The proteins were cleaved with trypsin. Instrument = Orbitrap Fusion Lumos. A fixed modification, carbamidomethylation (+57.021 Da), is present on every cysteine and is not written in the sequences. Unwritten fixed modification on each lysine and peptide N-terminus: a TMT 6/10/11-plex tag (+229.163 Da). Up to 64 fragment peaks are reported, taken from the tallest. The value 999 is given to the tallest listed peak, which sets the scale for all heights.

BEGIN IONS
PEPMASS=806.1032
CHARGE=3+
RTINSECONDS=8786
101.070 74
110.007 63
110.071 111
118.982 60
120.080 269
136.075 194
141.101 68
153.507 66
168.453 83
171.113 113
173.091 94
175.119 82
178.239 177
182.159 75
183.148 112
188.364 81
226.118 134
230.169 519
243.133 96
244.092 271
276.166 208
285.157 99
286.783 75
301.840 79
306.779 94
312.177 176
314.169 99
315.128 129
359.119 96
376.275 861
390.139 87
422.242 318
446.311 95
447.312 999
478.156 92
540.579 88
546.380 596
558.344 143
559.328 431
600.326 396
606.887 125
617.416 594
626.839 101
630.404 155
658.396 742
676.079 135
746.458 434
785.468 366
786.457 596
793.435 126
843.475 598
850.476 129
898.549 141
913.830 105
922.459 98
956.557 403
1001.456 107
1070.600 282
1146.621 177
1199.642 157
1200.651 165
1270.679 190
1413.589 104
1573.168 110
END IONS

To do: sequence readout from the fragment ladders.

The precursor at m/z 806.1032 with charge 3+ has a neutral mass of 2415.288 Da.

y ladder, starting at 19.018 for water plus a proton, read from the C-terminus:
y1 376.275: +357.257 = K(+229.16)
y2 447.312: +71.037 = A
y3 546.380: +99.068 = V
y4 617.416: +71.036 = A
y5 746.458: +129.042 = E
y(n) 1146.621: +400.163 = a gap that this step does not resolve
Difference between MH+ and the last y ion: 1269.67 = a gap that this step does not resolve

Reading the b ions from the N-terminus, with a proton (1.007) as the start:
b(n) 559.328: +558.321 = a gap that this step does not resolve
b(n) 658.396: +99.068 = V
b(n) 786.457: +128.061 = Q
b(n) 843.475: +57.018 = G
b(n) 956.557: +113.082 = L/I
b(n) 1070.600: +114.043 = N
b(n) 1199.642: +129.042 = E
b(n) 1270.679: +71.037 = A

Reading, N- to C-terminus: <558.321>VQGLNEA<400.163>EAVAK (unresolved stretches are given as masses). Read L as L or I.

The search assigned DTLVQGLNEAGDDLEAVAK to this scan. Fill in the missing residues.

The gap of 558.321 is [+229.1629]-DTL, calculated 558.322.
The gap of 400.163 is GDDL, calculated 400.159.
Total: 2415.290 Da calculated, 2415.288 Da from the precursor.

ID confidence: almost certain, 99%
Annotation:
101.070,imm(Q)
171.113,internal GL
230.169,cleaved tag
243.133,internal LE
244.092,internal NE
285.157,internal VQG
314.169,internal LEA
315.128,internal NEA
359.119,internal AGDD
376.275,y1
447.312,y2
546.380,y3
559.328,b3
600.326,y10-H2O++
617.416,y4
630.404,a4
658.396,b4
746.458,y5
786.457,b5
843.475,b6
956.557,b7
1070.600,b8
1146.621,y9
1199.642,b9
1200.651,b9 isotope
1270.679,b10